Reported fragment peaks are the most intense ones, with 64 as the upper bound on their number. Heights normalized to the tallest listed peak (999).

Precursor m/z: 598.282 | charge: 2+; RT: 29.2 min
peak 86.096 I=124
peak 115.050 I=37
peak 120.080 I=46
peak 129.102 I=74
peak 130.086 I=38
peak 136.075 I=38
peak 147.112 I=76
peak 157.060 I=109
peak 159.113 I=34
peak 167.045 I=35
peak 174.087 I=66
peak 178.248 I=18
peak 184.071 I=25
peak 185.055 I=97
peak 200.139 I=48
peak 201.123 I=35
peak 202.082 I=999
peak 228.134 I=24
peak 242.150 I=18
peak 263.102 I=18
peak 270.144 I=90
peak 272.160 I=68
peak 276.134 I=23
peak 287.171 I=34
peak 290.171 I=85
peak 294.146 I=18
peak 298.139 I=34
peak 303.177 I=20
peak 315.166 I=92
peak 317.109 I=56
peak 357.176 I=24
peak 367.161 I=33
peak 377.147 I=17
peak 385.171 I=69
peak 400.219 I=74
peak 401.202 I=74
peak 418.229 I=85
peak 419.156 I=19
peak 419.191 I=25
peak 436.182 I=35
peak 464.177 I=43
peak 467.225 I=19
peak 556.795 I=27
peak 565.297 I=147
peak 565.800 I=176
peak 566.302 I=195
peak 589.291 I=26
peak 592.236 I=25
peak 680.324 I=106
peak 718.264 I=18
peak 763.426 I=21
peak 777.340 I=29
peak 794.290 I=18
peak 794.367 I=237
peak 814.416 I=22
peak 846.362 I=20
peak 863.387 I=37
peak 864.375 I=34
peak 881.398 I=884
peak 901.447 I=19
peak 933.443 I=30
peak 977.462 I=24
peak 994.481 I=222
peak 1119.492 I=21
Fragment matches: 147.112 y1, 290.171 y2, 418.229 y3, 565.297 y4, 680.324 y5, 794.367 y6, 881.398 y7, 994.481 y8, 202.082 b2, 315.166 b3, 129.102 y1-H2O, 130.086 y1-NH3, 272.160 y2-H2O, 400.219 y3-H2O, 401.202 y3-NH3, 777.340 y6-NH3, 863.387 y7-H2O, 864.375 y7-NH3, 977.462 y8-NH3, 184.071 b2-H2O, 185.055 b2-NH3, 298.139 b3-NH3, 385.171 b4-NH3, 174.087 a2, 287.171 a3, 200.139 int NI-CO, 201.123 int IS, 228.134 int NI, 263.102 int DF, 276.134 int FQ, 317.109 int SND, 377.147 int NDF, 419.191 int FQE[Methyl], 464.177 int SNDF, 86.096 imm(L/I), 120.080 imm(F)
Potential peptides:
- SNISNDFQE[Methyl]K, high, 90%
Calculated monoisotopic mass: 1194.5517 Da
Share of listed intensity explained: 78%
Bonds covered: 8 of 9
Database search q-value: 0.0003
Measured neutral mass: 1194.549 Da
Order not shown by the fragments: S1-N2

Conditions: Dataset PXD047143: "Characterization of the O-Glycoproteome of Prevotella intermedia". Derived from Prevotella intermedia ATCC 25611 = DSM 20706. Sample conditions: strain: ATCC 25611. The protein sample was treated with trypsin for digestion. Measured on Orbitrap Fusion Lumos.